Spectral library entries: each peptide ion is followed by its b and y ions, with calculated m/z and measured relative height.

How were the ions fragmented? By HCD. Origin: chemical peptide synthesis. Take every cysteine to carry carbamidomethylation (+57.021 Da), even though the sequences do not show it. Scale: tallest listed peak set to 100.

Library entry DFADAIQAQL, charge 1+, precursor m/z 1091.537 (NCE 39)
132.102; I=3 = y1
260.160; I=6 = y2
263.103; I=100 = b2
331.198; I=1 = y3
334.140; I=78 = b3
449.167; I=68 = b4
520.204; I=44 = b5
633.288; I=3 = b6

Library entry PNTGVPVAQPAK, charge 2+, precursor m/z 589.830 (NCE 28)
147.113; I=15 = y1
212.103; I=30 = b2
313.151; I=20 = b3
315.203; I=21 = y3
355.713; I=5 = y7++
370.172; I=15 = b4
469.241; I=37 = b5
514.298; I=7 = y5
710.420; I=100 = y7
866.509; I=19 = y9
967.557; I=23 = y10
1081.600; I=8 = y11

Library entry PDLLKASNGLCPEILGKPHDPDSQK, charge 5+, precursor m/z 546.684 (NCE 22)
147.113; I=3 = y1
213.087; I=6 = b2
287.645; I=8 = y5++
319.697; I=1 = b6++
326.171; I=6 = b3
345.159; I=4 = y6++
362.203; I=7 = y3
363.213; I=2 = b7++
370.184; I=1 = y10+++
407.879; I=15 = y11+++
420.235; I=1 = b8++
439.255; I=8 = b4
445.574; I=20 = y12+++
448.745; I=4 = b9++
462.215; I=6 = y8++
505.287; I=17 = b10++
520.939; I=56 = y14+++
526.262; I=2 = y9++
554.773; I=68 = y10++
567.350; I=2 = b5
574.282; I=30 = y15+++
574.283; I=30 = y5
585.303; I=68 = b11++
611.315; I=100 = y11++
630.984; I=1 = y17+++
633.829; I=1 = b12++
638.387; I=2 = b6
667.857; I=68 = y12++
668.998; I=1 = y18+++
681.035; I=1 = b19+++
698.350; I=38 = b13++
719.377; I=3 = b20+++
732.378; I=5 = y13++
754.893; I=8 = b14++
780.904; I=16 = y14++
860.920; I=1 = y15++
896.484; I=1 = b9
923.422; I=5 = y8
1009.568; I=4 = b10
1169.598; I=3 = b11

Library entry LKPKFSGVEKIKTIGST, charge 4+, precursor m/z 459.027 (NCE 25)
120.066; I=32 = y1
207.098; I=6 = y2
234.171; I=1 = b4++
242.186; I=21 = b2
307.705; I=1 = b5++
351.221; I=1 = b6++
360.219; I=2 = y7++
372.225; I=1 = b10+++
409.920; I=1 = b11+++
424.266; I=1 = y8++
429.266; I=3 = b8++
456.257; I=2 = y13+++
467.334; I=1 = b4
486.301; I=1 = b13+++
493.787; I=3 = b9++
498.956; I=1 = y14+++
523.996; I=2 = b14+++
531.307; I=100 = y15+++
543.003; I=8 = b15+++
557.835; I=5 = b10++
566.832; I=2 = y11++
572.014; I=25 = b16+++
574.005; I=8 = y16+++
606.346; I=4 = y6
610.348; I=5 = y12++
614.377; I=1 = b11++
683.882; I=5 = y13++
719.430; I=3 = y7
747.930; I=2 = y14++
758.456; I=1 = b7
857.517; I=3 = b16++
857.524; I=3 = b8
986.567; I=1 = b9